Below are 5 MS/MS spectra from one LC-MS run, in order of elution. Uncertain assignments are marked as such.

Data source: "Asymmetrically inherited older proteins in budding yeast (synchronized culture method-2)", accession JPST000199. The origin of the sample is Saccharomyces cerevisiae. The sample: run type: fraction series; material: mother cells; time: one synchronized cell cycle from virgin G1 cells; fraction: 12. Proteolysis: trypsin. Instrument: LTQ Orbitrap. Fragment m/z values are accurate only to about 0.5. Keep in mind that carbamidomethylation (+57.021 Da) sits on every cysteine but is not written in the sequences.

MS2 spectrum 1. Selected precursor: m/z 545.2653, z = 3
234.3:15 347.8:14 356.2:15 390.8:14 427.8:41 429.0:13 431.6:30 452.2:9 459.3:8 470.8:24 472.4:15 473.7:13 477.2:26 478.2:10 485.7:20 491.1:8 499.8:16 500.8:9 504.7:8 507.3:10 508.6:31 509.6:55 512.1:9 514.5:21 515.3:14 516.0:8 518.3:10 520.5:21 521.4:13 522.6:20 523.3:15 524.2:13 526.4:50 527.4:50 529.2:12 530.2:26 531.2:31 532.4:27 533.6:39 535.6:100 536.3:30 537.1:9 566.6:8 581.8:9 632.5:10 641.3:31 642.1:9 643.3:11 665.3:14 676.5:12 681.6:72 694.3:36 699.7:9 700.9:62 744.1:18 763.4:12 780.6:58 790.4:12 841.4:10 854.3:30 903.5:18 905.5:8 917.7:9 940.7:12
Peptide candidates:
1. HVYMYCVDNVLSK[Label:13C(6)] - secure
Cleavages seen: 6 of 12; Protein: UDP-N-acetylglucosamine pyrophosphorylase (QRI1, P43123); Species: Saccharomyces cerevisiae; Measured neutral mass: 1632.774 Da
Peak labels: {"b5^2+": 347.8, "y7^2+": 390.8, "b6^2+": 427.8, "y4": 452.2, "y8^2+": 470.8, "b7^2+": 477.2, "b4": 531.2, "b10^2+": 641.3, "b5": 694.3, "y7-17": 763.4, "y7": 780.6, "b6": 854.3}

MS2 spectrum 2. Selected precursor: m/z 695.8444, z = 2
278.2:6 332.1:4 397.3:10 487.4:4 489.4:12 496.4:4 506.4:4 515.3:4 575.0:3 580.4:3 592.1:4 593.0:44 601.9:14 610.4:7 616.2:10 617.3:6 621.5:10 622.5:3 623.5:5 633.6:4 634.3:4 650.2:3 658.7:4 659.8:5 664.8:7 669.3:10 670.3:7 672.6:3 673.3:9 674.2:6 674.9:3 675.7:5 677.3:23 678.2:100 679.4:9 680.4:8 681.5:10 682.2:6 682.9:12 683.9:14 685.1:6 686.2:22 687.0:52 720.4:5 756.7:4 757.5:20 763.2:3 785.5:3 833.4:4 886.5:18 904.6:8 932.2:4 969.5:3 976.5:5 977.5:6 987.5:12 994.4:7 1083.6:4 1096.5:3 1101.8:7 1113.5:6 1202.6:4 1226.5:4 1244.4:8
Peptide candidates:
1. GMTNTEFNVLMK[Label:13C(6)] - secure
Cleavages seen: 7 of 11; Protein: Palmitoyltransferase AKR1 (AKR1, P39010); Species: Saccharomyces cerevisiae; Measured neutral mass: 1389.674 Da
Peak labels: {"y3": 397.3, "y4": 496.4, "y10-18^2+": 593.0, "y10^2+": 601.9, "y5": 610.4, "b6-18": 616.2, "b6": 634.3, "precursor-18^2+": 687.0, "y6": 757.5, "y7": 886.5, "y8-18": 969.5, "b9-18": 976.5, "y8": 987.5, "b9": 994.4, "y9-18": 1083.6, "y10": 1202.6}

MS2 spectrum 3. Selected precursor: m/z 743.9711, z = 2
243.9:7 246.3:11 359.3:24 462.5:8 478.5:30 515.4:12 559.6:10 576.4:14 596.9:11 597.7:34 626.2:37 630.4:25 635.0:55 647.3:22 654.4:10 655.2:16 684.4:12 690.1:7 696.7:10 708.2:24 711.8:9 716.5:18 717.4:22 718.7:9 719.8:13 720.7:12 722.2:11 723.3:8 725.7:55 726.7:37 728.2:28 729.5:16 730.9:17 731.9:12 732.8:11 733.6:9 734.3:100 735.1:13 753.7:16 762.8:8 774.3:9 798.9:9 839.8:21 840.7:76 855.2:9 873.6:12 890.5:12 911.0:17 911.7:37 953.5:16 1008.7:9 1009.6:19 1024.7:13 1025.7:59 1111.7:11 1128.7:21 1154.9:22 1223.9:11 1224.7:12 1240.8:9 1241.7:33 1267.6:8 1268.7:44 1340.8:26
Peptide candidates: none found
Measured neutral mass: 1485.928 Da

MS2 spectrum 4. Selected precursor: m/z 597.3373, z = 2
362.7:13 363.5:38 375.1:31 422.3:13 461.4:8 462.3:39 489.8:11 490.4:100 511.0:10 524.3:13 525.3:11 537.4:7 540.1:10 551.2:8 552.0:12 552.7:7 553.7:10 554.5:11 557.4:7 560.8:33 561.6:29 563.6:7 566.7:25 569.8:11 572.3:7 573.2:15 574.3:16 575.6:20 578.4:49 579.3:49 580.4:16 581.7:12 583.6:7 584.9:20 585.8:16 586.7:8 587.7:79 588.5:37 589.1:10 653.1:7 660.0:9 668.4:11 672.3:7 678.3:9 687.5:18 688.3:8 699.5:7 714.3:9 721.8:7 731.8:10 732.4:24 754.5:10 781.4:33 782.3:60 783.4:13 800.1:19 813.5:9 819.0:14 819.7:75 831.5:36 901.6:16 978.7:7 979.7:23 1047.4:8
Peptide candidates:
1. VDCPFIVPLK[Label:13C(6)] - secure
Cleavages seen: 5 of 9; Measured neutral mass: 1192.660 Da
Peak labels: {"y3": 363.5, "b3": 375.1, "y4": 462.3, "y8^2+": 490.4, "y5-18": 557.4, "y5": 575.6, "b6": 732.4, "b7-18": 813.5, "y7": 819.7, "b7": 831.5, "y8": 979.7}

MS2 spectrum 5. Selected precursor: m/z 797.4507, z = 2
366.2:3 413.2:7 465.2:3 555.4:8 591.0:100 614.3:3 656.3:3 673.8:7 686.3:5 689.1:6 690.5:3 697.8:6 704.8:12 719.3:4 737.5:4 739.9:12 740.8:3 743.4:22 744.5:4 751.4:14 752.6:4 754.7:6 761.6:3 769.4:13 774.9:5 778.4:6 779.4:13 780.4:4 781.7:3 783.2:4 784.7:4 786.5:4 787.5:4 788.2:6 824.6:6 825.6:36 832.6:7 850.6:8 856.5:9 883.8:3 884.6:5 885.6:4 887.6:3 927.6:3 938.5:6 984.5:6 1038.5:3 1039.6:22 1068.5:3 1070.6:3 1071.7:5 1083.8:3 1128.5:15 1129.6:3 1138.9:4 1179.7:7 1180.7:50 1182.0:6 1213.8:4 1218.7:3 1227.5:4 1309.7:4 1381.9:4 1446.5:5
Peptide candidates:
1. AQQQVTIPELVSFK[Label:13C(6)] - favoured
Measured neutral mass: 1592.887 Da
Peak labels: {"b5": 555.4, "b6": 656.3, "b7-18": 751.4, "b7-18 13C": 752.6, "b7": 769.4, "y7": 825.6, "y8": 938.5, "y9": 1039.6, "a11": 1179.7}